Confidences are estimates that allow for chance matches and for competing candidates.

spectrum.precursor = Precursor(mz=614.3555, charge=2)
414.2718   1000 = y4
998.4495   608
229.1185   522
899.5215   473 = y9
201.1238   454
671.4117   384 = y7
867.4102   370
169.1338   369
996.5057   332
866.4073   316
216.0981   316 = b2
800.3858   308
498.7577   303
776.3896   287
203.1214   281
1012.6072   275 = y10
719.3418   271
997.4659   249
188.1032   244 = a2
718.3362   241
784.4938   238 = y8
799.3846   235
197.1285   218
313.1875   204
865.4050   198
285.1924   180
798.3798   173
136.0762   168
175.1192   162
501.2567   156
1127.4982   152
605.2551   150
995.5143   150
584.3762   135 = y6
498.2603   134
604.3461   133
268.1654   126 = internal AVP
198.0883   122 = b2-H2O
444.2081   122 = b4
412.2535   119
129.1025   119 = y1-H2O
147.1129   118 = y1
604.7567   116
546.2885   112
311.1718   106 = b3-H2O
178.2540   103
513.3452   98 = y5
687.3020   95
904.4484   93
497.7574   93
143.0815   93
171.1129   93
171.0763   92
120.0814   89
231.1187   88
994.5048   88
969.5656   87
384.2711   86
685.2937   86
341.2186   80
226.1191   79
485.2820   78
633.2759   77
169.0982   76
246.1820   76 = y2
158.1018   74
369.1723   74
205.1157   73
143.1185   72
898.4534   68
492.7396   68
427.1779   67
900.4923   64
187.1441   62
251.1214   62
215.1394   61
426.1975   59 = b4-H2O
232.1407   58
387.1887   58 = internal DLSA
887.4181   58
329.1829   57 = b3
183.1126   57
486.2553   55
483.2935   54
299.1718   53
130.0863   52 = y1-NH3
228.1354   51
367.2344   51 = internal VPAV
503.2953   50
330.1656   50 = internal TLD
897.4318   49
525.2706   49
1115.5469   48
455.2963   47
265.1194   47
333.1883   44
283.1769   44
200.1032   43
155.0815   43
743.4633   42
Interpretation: NTLDLSAVPAVK
Reliability: 0.90
PTMs: none | Formula: C54H94N14O18 | Precursor mass error: +7.6 ppm | Cleavages seen: 9 of 11 | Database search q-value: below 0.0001 | Precursor neutral mass: 1226.696 Da

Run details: Origin (species): Moorella thermoacetica ATCC 39073. The sample: strain: ATCC 39073. Protein cleavage by trypsin. Precursors were fragmented using HCD; instrument: Orbitrap Fusion Lumos.